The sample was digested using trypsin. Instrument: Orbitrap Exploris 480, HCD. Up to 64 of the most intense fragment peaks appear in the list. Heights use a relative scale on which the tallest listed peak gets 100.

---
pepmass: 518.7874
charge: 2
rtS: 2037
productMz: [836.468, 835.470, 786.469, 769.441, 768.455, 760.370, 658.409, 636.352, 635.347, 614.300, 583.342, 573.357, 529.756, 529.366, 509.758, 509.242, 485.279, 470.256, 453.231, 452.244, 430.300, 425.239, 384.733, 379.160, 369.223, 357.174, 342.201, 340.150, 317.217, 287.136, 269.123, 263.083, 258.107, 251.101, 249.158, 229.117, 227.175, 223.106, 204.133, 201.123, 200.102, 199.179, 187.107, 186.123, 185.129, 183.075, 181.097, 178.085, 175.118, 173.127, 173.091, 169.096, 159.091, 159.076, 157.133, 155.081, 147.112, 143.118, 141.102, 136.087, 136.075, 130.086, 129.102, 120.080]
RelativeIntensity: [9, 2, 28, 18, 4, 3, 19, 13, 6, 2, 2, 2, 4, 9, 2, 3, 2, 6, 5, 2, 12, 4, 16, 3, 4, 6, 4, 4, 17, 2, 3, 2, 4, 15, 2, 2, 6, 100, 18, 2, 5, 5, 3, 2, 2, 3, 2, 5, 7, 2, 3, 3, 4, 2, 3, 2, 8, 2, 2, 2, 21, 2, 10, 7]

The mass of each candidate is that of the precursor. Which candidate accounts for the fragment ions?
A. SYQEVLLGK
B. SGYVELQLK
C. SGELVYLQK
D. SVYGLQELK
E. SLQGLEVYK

Best fit: A
Matched b and y ions per candidate: 9 for A, 1 for B, 1 for C, 2 for D and 2 for E.

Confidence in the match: high
Fragment matches:
147.11 y1 +K
204.13 y2 +G
317.22 y3 +L
430.30 y4 +L
529.37 y5 +V
658.41 y6 +E
786.47 y7 +Q
251.10 b2 +SY
379.16 b3 +Q
129.10 y1-H2O
130.09 y1-NH3
186.12 y2-H2O
187.11 y2-NH3
768.46 y7-H2O
769.44 y7-NH3
384.73 y7-H2O^2+
223.11 a2
199.18 int. LL-CO
201.12 int. EV-CO
227.18 int. LL
229.12 int. EV
258.11 int. QE
342.20 int. EVL
357.17 int. QEV
470.26 int. QEVL
136.08 immonium Y